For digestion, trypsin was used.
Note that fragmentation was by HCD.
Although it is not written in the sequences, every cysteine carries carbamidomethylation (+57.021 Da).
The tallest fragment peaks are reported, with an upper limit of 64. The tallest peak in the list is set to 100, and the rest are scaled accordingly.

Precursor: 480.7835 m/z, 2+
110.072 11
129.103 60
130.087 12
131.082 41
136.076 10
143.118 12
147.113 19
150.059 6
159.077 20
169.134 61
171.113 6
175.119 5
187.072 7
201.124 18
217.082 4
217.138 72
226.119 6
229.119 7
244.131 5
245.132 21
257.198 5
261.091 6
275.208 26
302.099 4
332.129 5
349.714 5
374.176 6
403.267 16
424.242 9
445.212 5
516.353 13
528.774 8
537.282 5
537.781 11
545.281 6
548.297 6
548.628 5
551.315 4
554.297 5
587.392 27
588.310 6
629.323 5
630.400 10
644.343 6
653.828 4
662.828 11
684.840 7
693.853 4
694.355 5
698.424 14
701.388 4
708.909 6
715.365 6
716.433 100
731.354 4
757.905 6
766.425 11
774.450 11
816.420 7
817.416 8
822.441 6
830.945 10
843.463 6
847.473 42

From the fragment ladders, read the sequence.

Precursor: m/z 480.7835; charge: 2+; neutral mass: 959.552 Da.

y series read C-terminus first; origin at water plus a proton (19.018):
y1 147.113: +128.095 = K
y2 275.208: +128.095 = K
y? 403.267: +128.059 = perhaps Q, or A + G (order unknown)
y? 516.353: +113.086 = L/I
y? 587.392: +71.039 = A
y? 716.433: +129.041 = E
y? 847.473: +131.040 = M
Remainder from the last y ion to MH+: 113.09 = L/I

The b series goes from the N-terminus, and its starting value is a proton (1.007):
b2 245.132: +244.125 = perhaps F + P, or L/I + M (order unknown)
b3 374.176: +129.044 = E
b4 445.212: +71.036 = A

Reading, N- to C-terminus: LMEAL[gap 128.059]KK (unresolved stretches are given as masses). Mass does not tell L from I, so L stands for either.

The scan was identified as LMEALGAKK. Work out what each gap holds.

Gap 128.059 -> GA (128.059)
The whole peptide comes to 959.547 Da, against 959.552 measured.

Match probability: 99%
What each peak is: 129.103 = y1-H2O; 130.087 = y1-NH3; 143.118 = int(LG-CO); 147.113 = y1; 171.113 = int(LG); 217.138 = a2; 245.132 = b2; 257.198 = y2-H2O; 261.091 = int(ME); 275.208 = y2; 332.129 = int(MEA); 349.714 = y7-H2O^2; 374.176 = b3; 403.267 = y4; 424.242 = y8^2; 445.212 = b4; 516.353 = y5; 587.392 = y6; 698.424 = y7-H2O; 716.433 = y7; 847.473 = y8